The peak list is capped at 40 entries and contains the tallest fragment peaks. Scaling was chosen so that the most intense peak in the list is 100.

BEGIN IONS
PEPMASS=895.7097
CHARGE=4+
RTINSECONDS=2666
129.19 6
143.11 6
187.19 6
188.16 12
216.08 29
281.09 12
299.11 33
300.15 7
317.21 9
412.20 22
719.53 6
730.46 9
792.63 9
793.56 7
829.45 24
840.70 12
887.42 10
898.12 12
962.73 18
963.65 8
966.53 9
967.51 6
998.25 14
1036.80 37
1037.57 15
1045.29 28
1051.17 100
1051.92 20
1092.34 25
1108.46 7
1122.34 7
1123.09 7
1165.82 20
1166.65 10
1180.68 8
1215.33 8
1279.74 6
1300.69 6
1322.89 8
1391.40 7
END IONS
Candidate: NTTIPTK(carb)HSQVFSTAEDNQSAVTIHVLQGERK
Match confidence: 85%
Alternatives: anything else - 15%
Formula: C152H247N47O53; Monoisotopic mass: 3578.8077 Da; Precursor mass error: +0.5 ppm; Matched intensity: 68%; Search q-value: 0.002; Neutral mass: 3578.810 Da
Assignments: 730.46: y6, 829.45: y7, 966.53: y8, 1180.68: y10, 1279.74: y11, 719.53: y13²⁺, 840.70: y15²⁺, 898.12: y16²⁺, 962.73: y17²⁺, 998.25: y18²⁺, 1092.34: y20²⁺, 1165.82: y21²⁺, 1215.33: y22²⁺, 1322.89: y24²⁺, 1391.40: y25²⁺, 1051.17: y28³⁺, 1122.34: y30³⁺, 216.08: b2, 317.21: b3, 129.19: y1-H2O, 299.11: b3-H2O, 412.20: b4-H2O, 188.16: a2, 967.51: y8 iso1

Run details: Proteolysis was carried out with trypsin. For these measurements the instrument was Orbitrap Fusion and fragmentation was done by HCD. Fragments were measured at unit resolution, so match them within 0.5 m/z.